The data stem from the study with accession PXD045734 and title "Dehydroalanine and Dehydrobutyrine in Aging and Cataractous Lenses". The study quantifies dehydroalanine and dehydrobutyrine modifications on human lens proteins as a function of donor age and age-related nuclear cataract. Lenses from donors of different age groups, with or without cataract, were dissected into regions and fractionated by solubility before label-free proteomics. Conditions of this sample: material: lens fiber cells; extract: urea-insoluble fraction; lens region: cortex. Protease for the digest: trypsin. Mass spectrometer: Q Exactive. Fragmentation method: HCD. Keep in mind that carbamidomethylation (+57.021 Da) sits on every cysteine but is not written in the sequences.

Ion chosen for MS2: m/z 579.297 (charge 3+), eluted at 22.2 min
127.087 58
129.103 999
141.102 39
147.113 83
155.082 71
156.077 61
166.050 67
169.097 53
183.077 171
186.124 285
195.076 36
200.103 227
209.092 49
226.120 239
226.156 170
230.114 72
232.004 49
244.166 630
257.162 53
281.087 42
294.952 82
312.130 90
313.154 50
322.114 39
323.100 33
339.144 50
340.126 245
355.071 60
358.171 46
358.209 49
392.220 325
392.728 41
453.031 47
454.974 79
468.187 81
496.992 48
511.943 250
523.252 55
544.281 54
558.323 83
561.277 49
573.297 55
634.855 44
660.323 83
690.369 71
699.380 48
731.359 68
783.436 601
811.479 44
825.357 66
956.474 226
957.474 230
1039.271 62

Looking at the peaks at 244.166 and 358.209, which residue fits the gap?
With a residue mass of 114.043, asparagine (N) matches the gap of 114.043.

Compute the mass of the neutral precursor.
M = (m/z − 1.00728) × 3 = 1734.869 Da.

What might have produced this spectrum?
SDHQTQAGKPQSLNPK (high, 99%)

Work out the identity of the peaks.
y1-H2O (129.103), y1 (147.113), y2-H2O (226.156), y2 (244.166), internal AGK (257.162), a3 (312.130), internal PQS (313.154), b3-H2O (322.114), b3 (340.126), internal QTQ (358.171), y3 (358.209), y7++ (392.220), b4 (468.187), y14+++ (511.943), y5 (558.323), p-H2O+++ (573.297), y12++ (634.855), y13-NH3++ (690.369), y7 (783.436), b8 (825.357)